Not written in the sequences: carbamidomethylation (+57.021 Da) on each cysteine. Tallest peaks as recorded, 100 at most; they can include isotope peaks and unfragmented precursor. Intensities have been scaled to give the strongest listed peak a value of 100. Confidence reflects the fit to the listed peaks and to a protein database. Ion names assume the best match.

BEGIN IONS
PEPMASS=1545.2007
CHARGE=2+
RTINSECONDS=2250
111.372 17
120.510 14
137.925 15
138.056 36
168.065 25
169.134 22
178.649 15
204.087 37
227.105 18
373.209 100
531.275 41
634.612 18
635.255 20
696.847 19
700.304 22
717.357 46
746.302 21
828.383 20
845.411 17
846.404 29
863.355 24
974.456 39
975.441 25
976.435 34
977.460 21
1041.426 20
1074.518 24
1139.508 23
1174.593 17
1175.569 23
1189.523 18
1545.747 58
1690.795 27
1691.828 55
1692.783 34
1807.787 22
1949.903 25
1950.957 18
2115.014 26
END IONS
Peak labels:
a2 169.134
y3 373.209
y5 531.275
y6 717.357
y7-NH3 828.383
y7 845.411
b8 863.355
y8 974.456
b9 976.435
b10 1139.508
y10 1174.593
y15 1690.795
Plausible peptides:
#1 VPM(ox)N(deam)GFAELYGSNGPQSFTVEQWGTPEK at M+2	high
Mods: oxidation on M3 and deamidation on N4
Elemental formula: C138H199N33O46S
Order not shown by the fragments: V1-E8, G11-N13, G14-F18, T19-V20, G24-T25, P26-K28

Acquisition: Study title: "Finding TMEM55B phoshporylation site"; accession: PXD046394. Species sampled: Homo sapiens. Recorded for this sample: strain: U2OS; material: cells; genotype: TMEM55B wild type-GFP expression (adenovirus); extract: GFP pull-down, gel band, chymotrypsin digest. The mass spectrometer used was Orbitrap Fusion Lumos, with HCD as the fragmentation method.